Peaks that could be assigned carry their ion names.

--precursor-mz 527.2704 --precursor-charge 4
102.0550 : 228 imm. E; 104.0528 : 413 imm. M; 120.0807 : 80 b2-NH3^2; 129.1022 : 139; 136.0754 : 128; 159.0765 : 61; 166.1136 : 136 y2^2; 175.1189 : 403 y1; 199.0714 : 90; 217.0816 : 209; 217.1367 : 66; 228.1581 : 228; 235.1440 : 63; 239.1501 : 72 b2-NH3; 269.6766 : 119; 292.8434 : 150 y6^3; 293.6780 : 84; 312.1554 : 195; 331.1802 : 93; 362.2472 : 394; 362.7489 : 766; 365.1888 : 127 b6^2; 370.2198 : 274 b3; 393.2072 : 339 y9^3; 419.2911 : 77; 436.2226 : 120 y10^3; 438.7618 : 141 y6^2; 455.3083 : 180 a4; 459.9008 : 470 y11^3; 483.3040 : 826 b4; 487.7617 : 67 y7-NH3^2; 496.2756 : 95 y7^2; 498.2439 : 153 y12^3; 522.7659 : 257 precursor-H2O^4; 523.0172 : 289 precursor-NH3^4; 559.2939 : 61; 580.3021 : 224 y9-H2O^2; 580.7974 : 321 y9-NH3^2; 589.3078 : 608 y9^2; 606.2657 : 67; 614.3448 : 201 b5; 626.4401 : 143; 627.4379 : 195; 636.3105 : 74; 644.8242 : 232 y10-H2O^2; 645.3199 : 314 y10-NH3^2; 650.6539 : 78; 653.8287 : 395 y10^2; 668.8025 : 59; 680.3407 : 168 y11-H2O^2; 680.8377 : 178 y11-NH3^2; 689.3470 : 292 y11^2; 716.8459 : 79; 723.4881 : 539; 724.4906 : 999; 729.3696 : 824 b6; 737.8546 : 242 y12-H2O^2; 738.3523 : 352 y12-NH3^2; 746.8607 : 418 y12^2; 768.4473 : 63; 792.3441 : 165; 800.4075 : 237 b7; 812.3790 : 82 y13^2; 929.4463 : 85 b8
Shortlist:
- VRNLMDAEGEDRIFERR (confidence 99%)
Modifications: none
Molecular formula: C87H144N30O29S
Calculated mass: 2105.0436 Da
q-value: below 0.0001
Protein: Alpha amylase catalytic region (Amuc_1637, B2UM13)
Position in protein: 534-550
Measured neutral mass: 2105.052 Da

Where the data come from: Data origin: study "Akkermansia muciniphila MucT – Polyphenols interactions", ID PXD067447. The sample was prepared from Akkermansia muciniphila ATCC BAA-835. Recorded for this sample: strain: MucT (ATCC BAA-835); material: cells; medium: basal medium; treatment: vehicle control; time: 21 h. Proteins were proteolysed with trypsin. Instrument used: Orbitrap Exploris 480. Fragmentation used: HCD.